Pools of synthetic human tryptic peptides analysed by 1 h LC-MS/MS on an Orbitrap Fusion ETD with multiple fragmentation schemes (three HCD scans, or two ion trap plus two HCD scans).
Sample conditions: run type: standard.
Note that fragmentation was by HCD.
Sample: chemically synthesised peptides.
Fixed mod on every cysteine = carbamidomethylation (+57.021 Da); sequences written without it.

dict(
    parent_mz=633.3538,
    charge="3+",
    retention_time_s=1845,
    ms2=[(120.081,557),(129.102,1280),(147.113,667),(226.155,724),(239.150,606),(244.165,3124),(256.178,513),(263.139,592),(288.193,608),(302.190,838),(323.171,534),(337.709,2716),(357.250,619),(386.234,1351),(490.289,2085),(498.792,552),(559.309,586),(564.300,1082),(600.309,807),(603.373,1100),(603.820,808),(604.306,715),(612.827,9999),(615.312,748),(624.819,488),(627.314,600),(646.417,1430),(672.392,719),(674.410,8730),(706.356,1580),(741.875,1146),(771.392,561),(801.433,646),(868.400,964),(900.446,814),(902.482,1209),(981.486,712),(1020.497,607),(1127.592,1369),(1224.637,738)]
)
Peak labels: 120.081 = b_2-NH3^2, 129.102 = y_1-H2O, 147.113 = y_1, 226.155 = y_2-H2O, 239.150 = b_2-NH3, 244.165 = y_2, 256.178 = b_2, 302.190 = b_5^2, 323.171 = int. PPQ, 337.709 = b_6^2, 357.250 = y_3, 386.234 = b_7^2, 490.289 = b_4, 498.792 = b_9^2, 559.309 = y_5, 564.300 = y_10^2, 603.373 = b_5, 603.820 = y_11-H2O^2, 612.827 = y_11^2, 646.417 = a_6, 672.392 = y_6, 674.410 = b_6, 801.433 = y_7, 902.482 = y_8, 1127.592 = y_10, 1224.637 = y_11
Best candidate: VRPHIAPPQTEISDIPK (confident, 99%)
PTMs: none; Formula: C85H140N24O25; Calculated monoisotopic mass: 1897.0421 Da; Matched intensity: 80%; Order not fixed by the main ion series: V1-R2, P3-H4, P8-Q9, S13-D14